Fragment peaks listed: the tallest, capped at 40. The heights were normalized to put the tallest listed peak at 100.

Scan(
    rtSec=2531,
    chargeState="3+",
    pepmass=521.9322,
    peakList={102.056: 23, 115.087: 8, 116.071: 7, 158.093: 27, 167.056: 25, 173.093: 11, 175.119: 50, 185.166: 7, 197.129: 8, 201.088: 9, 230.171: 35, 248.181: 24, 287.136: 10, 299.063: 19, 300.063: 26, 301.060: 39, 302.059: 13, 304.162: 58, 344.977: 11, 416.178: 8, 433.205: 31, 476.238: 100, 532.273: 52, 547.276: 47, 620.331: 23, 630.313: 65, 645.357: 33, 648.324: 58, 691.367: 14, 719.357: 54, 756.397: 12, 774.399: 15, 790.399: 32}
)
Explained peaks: immonium E at 102.056; y1-NH3 at 158.093; int(AT) at 173.093; y1 at 175.119; int(AE) at 201.088; tag ion at 230.171; y2-NH3 at 287.136; y2 at 304.162; y3-NH3 at 416.178; y3 at 433.205; b2 at 476.238; y4 at 532.273; b3 at 547.276; a4 at 620.331; b4-H2O at 630.313; y5 at 645.357; b4 at 648.324; a5 at 691.367; b5 at 719.357; y6-H2O at 756.397; y6 at 774.399; b6 at 790.399
Top hit: (tmt)-MDATAAELVEER
Estimated confidence: 99%
Close rivals: none in contention
Precursor error: -4.2 ppm
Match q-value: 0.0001
Organism: Danio rerio
Precursor neutral mass: 1562.775 Da

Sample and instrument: The specimen is from Danio rerio. The enzyme used for digestion was trypsin. Which instrument? Q Exactive.